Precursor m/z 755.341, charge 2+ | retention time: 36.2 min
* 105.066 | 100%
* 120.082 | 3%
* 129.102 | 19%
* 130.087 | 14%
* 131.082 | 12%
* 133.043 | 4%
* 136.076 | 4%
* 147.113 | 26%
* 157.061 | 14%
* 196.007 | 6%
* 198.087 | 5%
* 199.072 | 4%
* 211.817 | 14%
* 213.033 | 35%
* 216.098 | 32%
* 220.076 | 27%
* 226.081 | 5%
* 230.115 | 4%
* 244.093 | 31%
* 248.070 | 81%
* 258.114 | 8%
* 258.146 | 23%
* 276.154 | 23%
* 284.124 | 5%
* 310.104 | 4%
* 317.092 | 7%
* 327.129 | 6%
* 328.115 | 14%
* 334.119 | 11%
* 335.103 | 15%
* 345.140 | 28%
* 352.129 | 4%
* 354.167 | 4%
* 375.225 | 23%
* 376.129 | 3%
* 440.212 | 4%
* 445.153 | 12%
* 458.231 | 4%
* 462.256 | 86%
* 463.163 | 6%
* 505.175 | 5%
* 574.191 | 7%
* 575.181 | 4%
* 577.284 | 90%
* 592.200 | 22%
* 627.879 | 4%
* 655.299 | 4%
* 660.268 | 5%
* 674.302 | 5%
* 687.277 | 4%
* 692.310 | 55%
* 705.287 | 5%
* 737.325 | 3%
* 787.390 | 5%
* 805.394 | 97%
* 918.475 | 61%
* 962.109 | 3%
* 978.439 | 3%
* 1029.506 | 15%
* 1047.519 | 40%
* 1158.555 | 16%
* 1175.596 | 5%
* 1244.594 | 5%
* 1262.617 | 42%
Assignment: SC[Carbamidomethyl]SQEILDN[Deamidated]SVEK
Certainty: secure
Mods: carbamidomethylation on C2 and deamidation on N9 | Elemental formula: C60H100N16O27S | Matched intensity: 74% | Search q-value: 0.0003 | Source protein: N-carbamoyl-L-amino acid hydrolase (CD630_20270, Q187Z4) | Residues: 284-296 | Neutral mass: 1508.667 Da | Stretches of unproven order: S1-C2
Explained peaks: {"y1-H2O": 129.102, "y1-NH3": 130.087, "immonium C(cam)": 133.043, "y1": 147.113, "internal-SQ-H2O": 198.087, "internal-SQ": 216.098, "a2": 220.076, "b2": 248.070, "y2-H2O": 258.146, "y2": 276.154, "b3-H2O": 317.092, "internal-SQE-H2O": 327.129, "b3": 335.103, "internal-SQE": 345.140, "y3": 375.225, "internal-C[Carbamidomethyl]SQ": 376.129, "b4-H2O": 445.153, "y4": 462.256, "b4": 463.163, "internal-C[Carbamidomethyl]SQE": 505.175, "b5-H2O": 574.191, "b5-NH3": 575.181, "y5": 577.284, "b5": 592.200, "y6-H2O": 674.302, "b6-H2O": 687.277, "y6": 692.310, "b6": 705.287, "y7-H2O": 787.390, "y7": 805.394, "y8": 918.475, "y9-H2O": 1029.506, "y9": 1047.519, "y10-NH3": 1158.555, "y11-H2O": 1244.594, "y11": 1262.617}

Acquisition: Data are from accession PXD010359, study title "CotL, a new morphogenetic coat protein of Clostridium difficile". Sample: Clostridioides difficile 630. Experimental condition: strain: 630; material: spores; extract: total spore proteins, urea 8 M. The proteins were cleaved with trypsin. Fragmentation: HCD; instrument: Q Exactive HF.